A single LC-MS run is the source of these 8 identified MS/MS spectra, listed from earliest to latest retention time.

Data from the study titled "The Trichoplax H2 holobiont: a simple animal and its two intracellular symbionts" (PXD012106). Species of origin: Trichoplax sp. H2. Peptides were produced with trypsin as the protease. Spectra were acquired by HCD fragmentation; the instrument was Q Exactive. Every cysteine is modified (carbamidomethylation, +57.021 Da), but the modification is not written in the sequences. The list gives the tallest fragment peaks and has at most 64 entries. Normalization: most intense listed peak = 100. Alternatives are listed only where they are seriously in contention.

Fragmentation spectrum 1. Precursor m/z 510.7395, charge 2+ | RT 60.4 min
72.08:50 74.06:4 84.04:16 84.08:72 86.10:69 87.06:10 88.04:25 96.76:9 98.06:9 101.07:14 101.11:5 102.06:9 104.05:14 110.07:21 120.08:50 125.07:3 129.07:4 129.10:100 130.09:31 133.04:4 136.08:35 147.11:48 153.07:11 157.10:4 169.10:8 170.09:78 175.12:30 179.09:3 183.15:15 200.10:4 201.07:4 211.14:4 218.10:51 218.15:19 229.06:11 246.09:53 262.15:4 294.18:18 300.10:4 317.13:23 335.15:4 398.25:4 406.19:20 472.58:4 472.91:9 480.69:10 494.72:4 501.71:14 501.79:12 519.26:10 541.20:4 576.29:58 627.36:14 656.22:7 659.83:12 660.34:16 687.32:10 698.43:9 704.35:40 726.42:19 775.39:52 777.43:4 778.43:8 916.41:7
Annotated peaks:
m/z 84.04: imm. Q-NH3
m/z 86.10: imm. L/I
m/z 87.06: a1
m/z 101.07: imm. Q
m/z 104.05: imm. M
m/z 133.04: imm. C(cam)
m/z 175.12: y1
m/z 218.10: a2
m/z 229.06: b2-NH3
m/z 246.09: b2
m/z 300.10: b3-NH3
m/z 317.13: b3
m/z 335.15: y2
m/z 406.19: y3
m/z 519.26: y4
m/z 576.29: y5
m/z 687.32: y6-NH3
m/z 704.35: y6
m/z 775.39: y7
Likeliest peptide: NMAQGIACR - almost certain
Molecular formula: C39H69N15O13S2; Cleavages seen: 7 of 8; Neutral mass: 1019.464 Da

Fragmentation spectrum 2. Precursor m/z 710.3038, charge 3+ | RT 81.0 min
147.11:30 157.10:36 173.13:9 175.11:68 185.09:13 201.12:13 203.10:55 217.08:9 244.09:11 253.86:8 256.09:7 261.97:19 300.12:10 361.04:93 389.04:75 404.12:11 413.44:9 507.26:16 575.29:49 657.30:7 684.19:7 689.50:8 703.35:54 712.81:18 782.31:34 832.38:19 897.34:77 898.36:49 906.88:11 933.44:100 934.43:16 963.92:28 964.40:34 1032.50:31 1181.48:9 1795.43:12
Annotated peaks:
m/z 147.11: y1
m/z 175.11: a2
m/z 185.09: b2-H2O
m/z 203.10: b2
m/z 300.12: b3-H2O
m/z 404.12: internal DQC
m/z 507.26: y4
m/z 712.81: y12++
m/z 782.31: y6
m/z 897.34: y7
m/z 963.92: y16++
m/z 1181.48: y10
Likeliest peptide: TTDQCVKDNGLDCDCSIK - highly likely
Molecular formula: C82H137N25O35S3; Cleavages seen: 7 of 17; Neutral mass: 2127.890 Da

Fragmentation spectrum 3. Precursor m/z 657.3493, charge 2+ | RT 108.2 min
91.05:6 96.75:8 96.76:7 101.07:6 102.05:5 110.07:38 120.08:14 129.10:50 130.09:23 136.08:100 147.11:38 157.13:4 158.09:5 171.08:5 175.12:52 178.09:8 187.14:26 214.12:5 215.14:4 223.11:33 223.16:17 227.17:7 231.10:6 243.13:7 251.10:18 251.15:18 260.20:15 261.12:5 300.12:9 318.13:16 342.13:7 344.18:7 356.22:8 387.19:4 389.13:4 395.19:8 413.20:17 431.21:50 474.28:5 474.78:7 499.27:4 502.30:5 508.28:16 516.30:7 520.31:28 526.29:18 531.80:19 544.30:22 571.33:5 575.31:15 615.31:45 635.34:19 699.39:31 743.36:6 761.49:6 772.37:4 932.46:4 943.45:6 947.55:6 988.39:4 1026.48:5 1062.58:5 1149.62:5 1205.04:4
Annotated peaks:
m/z 101.07: imm. Q
m/z 102.05: imm. E
m/z 158.09: y1-NH3
m/z 175.12: y1
m/z 187.14: a2
m/z 215.14: b2
m/z 474.28: y3
m/z 571.33: y4
m/z 615.31: b5
m/z 699.39: y5
m/z 743.36: b6
m/z 943.45: y7
Likeliest peptide: TIREDQPWLR - almost certain
Molecular formula: C58H92N18O17; Cleavages seen: 6 of 9; Neutral mass: 1312.684 Da

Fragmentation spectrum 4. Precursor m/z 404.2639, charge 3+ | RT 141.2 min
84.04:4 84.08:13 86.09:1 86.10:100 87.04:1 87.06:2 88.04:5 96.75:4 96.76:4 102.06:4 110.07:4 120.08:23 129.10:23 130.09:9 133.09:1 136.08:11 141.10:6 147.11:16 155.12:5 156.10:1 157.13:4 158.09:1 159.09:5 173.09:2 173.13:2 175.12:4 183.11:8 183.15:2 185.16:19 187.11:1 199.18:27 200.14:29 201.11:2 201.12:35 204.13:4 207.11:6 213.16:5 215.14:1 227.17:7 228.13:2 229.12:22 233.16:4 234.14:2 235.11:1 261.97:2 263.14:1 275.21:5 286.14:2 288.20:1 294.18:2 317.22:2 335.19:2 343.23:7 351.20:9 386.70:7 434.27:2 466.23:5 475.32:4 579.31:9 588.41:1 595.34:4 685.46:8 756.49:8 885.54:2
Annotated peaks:
m/z 84.04: imm. E-H2O
m/z 84.08: imm. K-NH3
m/z 86.10: imm. L/I
m/z 102.06: imm. E
m/z 129.10: y1-H2O
m/z 130.09: y1-NH3
m/z 147.11: y1
m/z 199.18: a2
m/z 227.17: b2
m/z 275.21: y2
m/z 343.23: y6++
m/z 434.27: y8-H2O++
m/z 475.32: y4
m/z 588.41: y5
m/z 685.46: y6
m/z 756.49: y7
m/z 885.54: y8
Likeliest peptide: LLVEAPITVKK - almost certain
Molecular formula: C57H103N13O15; Cleavages seen: 8 of 10; Neutral mass: 1209.770 Da

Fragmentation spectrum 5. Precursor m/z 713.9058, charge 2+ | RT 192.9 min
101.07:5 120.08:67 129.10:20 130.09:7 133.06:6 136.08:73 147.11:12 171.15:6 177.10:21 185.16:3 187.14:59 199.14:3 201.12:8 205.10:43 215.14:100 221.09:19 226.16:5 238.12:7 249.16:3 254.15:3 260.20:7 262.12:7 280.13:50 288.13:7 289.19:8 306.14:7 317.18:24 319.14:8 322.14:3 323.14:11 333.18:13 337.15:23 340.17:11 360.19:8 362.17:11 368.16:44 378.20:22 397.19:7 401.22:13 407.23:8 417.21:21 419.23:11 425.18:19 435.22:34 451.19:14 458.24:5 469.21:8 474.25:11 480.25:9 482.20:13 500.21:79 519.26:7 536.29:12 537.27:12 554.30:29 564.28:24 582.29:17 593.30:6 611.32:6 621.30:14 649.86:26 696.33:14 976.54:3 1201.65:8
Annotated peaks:
m/z 101.07: imm. Q
m/z 120.08: imm. F
m/z 129.10: y1-H2O
m/z 130.09: y1-NH3
m/z 147.11: y1
m/z 226.16: b2
m/z 260.20: y2
m/z 519.26: b9-NH3++
m/z 649.86: y11++
m/z 1201.65: y10
Likeliest peptide: KPPNNLFDQILK - highly likely
Molecular formula: C66H107N17O18; Cleavages seen: 4 of 11; Neutral mass: 1425.797 Da

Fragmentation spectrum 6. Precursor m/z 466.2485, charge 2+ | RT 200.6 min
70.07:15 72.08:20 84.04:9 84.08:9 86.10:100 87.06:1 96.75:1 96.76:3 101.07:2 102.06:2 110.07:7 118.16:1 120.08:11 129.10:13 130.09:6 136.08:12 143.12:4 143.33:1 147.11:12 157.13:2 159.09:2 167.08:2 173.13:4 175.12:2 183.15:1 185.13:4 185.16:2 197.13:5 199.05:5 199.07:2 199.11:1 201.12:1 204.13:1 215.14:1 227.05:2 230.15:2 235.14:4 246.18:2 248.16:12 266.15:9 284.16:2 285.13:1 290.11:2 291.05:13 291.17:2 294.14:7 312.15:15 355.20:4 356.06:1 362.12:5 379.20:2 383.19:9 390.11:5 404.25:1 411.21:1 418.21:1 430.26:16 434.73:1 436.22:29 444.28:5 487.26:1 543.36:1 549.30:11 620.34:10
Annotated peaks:
m/z 84.04: a1
m/z 84.08: imm. K-NH3
m/z 86.10: imm. L/I
m/z 101.07: imm. Q
m/z 129.10: y1-H2O
m/z 130.09: y1-NH3
m/z 147.11: y1
m/z 157.13: internal LA-CO
m/z 173.13: internal SL-CO
m/z 185.13: internal LA
m/z 199.07: b2
m/z 201.12: internal SL
m/z 230.15: y2-H2O
m/z 248.16: y2
m/z 266.15: y5-H2O++
m/z 284.16: a3
m/z 290.11: internal GMT
m/z 294.14: b3-H2O
m/z 312.15: b3
m/z 355.20: a4
m/z 379.20: y3
m/z 383.19: b4
m/z 418.21: y4-H2O
m/z 436.22: y4
m/z 549.30: y5
m/z 620.34: y6
Likeliest peptide: [Gln->pyro-Glu]-QSLALGMTK - almost certain
Molecular formula: C40H70N10O13S; Cleavages seen: 7 of 8; Neutral mass: 930.482 Da

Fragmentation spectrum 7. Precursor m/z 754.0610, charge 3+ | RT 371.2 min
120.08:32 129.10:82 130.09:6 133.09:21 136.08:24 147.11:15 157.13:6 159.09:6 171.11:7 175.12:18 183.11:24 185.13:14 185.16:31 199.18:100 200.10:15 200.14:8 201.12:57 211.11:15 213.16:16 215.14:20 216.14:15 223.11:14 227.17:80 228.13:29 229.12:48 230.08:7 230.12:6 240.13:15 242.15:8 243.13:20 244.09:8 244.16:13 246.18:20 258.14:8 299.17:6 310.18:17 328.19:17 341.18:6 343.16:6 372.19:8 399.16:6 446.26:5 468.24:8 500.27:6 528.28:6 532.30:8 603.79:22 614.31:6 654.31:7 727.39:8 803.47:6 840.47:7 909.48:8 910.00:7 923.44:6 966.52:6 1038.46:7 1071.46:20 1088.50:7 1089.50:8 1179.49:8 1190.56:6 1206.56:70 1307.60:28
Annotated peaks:
m/z 120.08: imm. F
m/z 129.10: y1-H2O
m/z 130.09: y1-NH3
m/z 147.11: y1
m/z 199.18: a2
m/z 227.17: b2
m/z 258.14: y5-NH3++
m/z 532.30: y5
m/z 603.79: y11++
m/z 654.31: y12++
m/z 840.47: b8
m/z 923.44: y8
m/z 1038.46: y9
m/z 1206.56: y11
m/z 1307.60: y12
Likeliest peptide: ILLESGLNITPADDFEDAAKK - highly likely
Molecular formula: C100H162N24O35; Cleavages seen: 8 of 20; Neutral mass: 2259.161 Da

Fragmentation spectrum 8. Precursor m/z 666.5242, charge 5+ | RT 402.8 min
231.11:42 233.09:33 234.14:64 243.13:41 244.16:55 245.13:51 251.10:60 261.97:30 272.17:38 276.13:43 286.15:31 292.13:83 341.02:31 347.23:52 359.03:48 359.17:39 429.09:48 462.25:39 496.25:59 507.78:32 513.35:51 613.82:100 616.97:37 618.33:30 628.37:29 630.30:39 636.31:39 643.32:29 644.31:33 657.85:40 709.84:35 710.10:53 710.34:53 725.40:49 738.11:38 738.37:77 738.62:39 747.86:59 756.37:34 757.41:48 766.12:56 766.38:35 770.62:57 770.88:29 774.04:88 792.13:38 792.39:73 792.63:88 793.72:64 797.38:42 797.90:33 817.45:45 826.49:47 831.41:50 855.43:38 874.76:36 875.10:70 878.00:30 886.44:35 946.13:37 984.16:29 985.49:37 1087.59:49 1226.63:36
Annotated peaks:
m/z 233.09: b2-H2O
m/z 251.10: b2
m/z 272.17: y2
m/z 507.78: y8++
m/z 513.35: y4
m/z 613.82: y10++
m/z 628.37: y5
m/z 636.31: y16+++
m/z 874.76: y22+++
m/z 875.10: y22+++ iso1
m/z 946.13: y24+++
m/z 1226.63: y10
Likeliest peptide: YSEIDVMLLKDDEHDEGIPDKEEDIKPR - highly likely
Molecular formula: C143H226N36O53S; Cleavages seen: 9 of 27; Neutral mass: 3327.585 Da